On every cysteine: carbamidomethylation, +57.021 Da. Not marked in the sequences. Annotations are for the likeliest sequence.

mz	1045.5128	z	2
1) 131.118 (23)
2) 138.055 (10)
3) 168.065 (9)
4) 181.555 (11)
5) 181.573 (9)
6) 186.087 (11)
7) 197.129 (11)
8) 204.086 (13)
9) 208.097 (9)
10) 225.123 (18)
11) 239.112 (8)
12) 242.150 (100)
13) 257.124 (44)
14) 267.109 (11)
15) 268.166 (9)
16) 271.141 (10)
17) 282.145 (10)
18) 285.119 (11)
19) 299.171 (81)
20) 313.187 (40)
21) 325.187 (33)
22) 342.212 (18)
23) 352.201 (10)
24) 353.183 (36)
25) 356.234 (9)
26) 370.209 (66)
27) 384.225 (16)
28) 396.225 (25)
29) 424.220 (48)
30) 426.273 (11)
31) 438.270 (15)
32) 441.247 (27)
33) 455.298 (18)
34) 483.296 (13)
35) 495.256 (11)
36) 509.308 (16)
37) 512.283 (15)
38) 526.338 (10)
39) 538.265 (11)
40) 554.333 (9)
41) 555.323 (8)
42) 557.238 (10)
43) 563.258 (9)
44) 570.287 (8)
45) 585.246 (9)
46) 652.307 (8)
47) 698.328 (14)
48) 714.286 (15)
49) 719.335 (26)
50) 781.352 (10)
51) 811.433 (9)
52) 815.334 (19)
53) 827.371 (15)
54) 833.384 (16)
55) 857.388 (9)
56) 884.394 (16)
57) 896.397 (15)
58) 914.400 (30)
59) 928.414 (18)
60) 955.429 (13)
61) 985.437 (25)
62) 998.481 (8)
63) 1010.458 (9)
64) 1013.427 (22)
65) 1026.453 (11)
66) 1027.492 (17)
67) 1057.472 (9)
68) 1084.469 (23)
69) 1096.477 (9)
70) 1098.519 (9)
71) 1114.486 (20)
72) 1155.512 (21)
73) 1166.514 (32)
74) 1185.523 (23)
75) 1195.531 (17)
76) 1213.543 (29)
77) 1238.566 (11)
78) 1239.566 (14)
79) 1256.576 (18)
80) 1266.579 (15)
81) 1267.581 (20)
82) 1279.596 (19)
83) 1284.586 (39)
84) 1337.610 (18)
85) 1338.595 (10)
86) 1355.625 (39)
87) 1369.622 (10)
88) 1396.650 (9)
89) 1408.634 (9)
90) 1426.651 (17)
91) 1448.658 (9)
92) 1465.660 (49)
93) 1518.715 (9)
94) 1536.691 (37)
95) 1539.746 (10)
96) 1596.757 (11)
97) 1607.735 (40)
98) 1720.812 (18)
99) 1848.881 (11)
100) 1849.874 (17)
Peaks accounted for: y6 (719.335), y7 (833.384), y10 (1166.514), y11 (1279.596), y12 (1408.634), y13 (1465.660), y14 (1536.691), y15 (1607.735), y16 (1720.812), y18 (1848.881), b2 (242.150), b3 (299.171), b4 (370.209), b5 (483.296), b6 (554.333), b9 (811.433), b2-NH3 (225.123), b3-NH3 (282.145), b4-H2O (352.201), b4-NH3 (353.183), a4 (342.212), a5 (455.298), a6 (526.338), int(QGA) (257.124), int(GALA) (313.187), y18 13C (1849.874)
Proposed peptide: LQGALAAGEIGFENHETVAY
Posterior probability: 99%
Modified residues: none
Intensity explained: 40%
Bond coverage: 11 of 19
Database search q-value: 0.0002
Protein match: Vacuolar protein sorting-associated protein 35 (VPS35, Q96QK1)
Taxon: Homo sapiens
Observed mass: 2089.011 Da
Order not fixed by the main ion series: L1-Q2, G11-E13, H15-Y20

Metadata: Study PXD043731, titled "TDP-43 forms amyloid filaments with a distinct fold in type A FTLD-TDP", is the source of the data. Biological source: Homo sapiens. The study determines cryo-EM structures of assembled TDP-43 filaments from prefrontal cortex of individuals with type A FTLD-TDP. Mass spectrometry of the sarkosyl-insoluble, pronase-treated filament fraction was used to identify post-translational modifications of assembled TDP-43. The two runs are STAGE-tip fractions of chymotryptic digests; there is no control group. The protein sample was treated with chymotrypsin for digestion. Recorded with HCD fragmentation (instrument: Orbitrap Eclipse).